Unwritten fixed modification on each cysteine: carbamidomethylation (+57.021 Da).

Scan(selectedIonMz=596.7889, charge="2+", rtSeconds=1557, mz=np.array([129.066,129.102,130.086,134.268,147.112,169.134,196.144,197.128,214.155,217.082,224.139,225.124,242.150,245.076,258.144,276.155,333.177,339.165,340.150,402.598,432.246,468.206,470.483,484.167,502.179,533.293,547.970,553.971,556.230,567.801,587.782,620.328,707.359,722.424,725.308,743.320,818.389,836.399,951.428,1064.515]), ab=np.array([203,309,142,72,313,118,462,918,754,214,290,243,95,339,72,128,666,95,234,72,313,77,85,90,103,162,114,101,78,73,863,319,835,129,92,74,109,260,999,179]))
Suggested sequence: QIDESSTVGEK
ID confidence: 99%
Chemical formula: C48H81N13O22
Calculated mass: 1191.5619 Da
Precursor error: +1.1 ppm
Share of listed intensity explained: 76%
Bond coverage: 10 of 10
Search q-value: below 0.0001
From protein: Translation initiation factor eIF2B subunit gamma (LOC113502516, A0A7E5WIE9)
Position in protein: 356-366
Organism: Trichoplusia ni
Neutral mass: 1191.563 Da
Residues the ladder does not order: none
Peak assignments:
| m/z | ion |
|---|---|
| 147.112 | y1 |
| 276.155 | y2 |
| 333.177 | y3 |
| 432.246 | y4 |
| 533.293 | y5 |
| 620.328 | y6 |
| 707.359 | y7 |
| 836.399 | y8 |
| 951.428 | y9 |
| 1064.515 | y10 |
| 242.150 | b2 |
| 129.102 | y1-H2O |
| 130.086 | y1-NH3 |
| 258.144 | y2-H2O |
| 818.389 | y8-H2O |
| 224.139 | b2-H2O |
| 225.124 | b2-NH3 |
| 339.165 | b3-H2O |
| 340.150 | b3-NH3 |
| 468.206 | b4-H2O |
| 556.230 | b5-NH3 |
| 743.320 | b7-H2O |
| 214.155 | a2 |
| 587.782 | precursor-H2O++ |
| 217.082 | internal ES |
| 245.076 | internal DE |

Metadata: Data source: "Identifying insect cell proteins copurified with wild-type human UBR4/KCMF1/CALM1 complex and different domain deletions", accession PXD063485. The sample analysed here came from Trichoplusia ni. Conditions of this sample: strain: High Five cells; material: purified recombinant human UBR4/KCMF1/CALM1 complex with copurified insect proteins; extract: HisTrap affinity and size-exclusion purification. Enzymatic digestion was performed using trypsin. Mass spectrometer: Orbitrap Exploris 480. Fragmentation method: HCD.